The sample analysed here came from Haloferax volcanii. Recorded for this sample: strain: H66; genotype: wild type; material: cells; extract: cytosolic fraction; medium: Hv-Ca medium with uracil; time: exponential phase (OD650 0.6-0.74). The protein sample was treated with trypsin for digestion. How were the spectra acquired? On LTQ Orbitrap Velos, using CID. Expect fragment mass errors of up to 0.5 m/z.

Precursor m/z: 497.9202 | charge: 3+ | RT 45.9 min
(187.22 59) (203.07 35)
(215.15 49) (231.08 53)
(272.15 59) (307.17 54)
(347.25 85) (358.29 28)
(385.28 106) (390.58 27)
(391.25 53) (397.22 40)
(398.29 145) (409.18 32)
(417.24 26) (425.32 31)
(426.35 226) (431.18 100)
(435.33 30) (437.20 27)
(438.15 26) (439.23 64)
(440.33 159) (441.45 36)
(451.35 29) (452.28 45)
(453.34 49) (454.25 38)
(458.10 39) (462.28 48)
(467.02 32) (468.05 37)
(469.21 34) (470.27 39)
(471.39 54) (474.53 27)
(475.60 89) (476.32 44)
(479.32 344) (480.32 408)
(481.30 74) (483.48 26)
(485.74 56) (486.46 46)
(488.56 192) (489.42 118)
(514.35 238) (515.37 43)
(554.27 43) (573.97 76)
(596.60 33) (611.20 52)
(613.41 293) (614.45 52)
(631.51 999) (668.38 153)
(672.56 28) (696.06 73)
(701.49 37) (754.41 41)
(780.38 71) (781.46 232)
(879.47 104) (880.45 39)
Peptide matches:
1. TEDDRYVVEIPR, very strong
Mods: none
Calculated monoisotopic mass: 1490.7365 Da
Mass error: +1.5 ppm
Bonds covered: 8 of 11
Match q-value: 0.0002
Precursor neutral mass: 1490.739 Da
Residues the ladder does not order: D4-Y6, P11-R12
Ion assignments:
(187.22 59)(?) (203.07 35)(?)
(215.15 49)(?) (231.08 53)(?)
(272.15 59)(y2) (307.17 54)(?)
(347.25 85)(?) (358.29 28)(?)
(385.28 106)(y3) (390.58 27)(?)
(391.25 53)(?) (397.22 40)(?)
(398.29 145)(?) (409.18 32)(?)
(417.24 26)(?) (425.32 31)(?)
(426.35 226)(?) (431.18 100)(b7-H2O(2+))
(435.33 30)(?) (437.20 27)(?)
(438.15 26)(?) (439.23 64)(?)
(440.33 159)(b7(2+)) (441.45 36)(?)
(451.35 29)(?) (452.28 45)(?)
(453.34 49)(?) (454.25 38)(?)
(458.10 39)(?) (462.28 48)(?)
(467.02 32)(?) (468.05 37)(?)
(469.21 34)(?) (470.27 39)(?)
(471.39 54)(?) (474.53 27)(?)
(475.60 89)(?) (476.32 44)(?)
(479.32 344)(?) (480.32 408)(?)
(481.30 74)(?) (483.48 26)(?)
(485.74 56)(?) (486.46 46)(?)
(488.56 192)(?) (489.42 118)(?)
(514.35 238)(y4) (515.37 43)(y4 iso1)
(554.27 43)(b9(2+)) (573.97 76)(y9(2+))
(596.60 33)(?) (611.20 52)(?)
(613.41 293)(y5) (614.45 52)(y5 iso1)
(631.51 999)(y10(2+)) (668.38 153)(?)
(672.56 28)(?) (696.06 73)(y11(2+))
(701.49 37)(?) (754.41 41)(?)
(780.38 71)(b6) (781.46 232)(?)
(879.47 104)(b7) (880.45 39)(b7 iso1)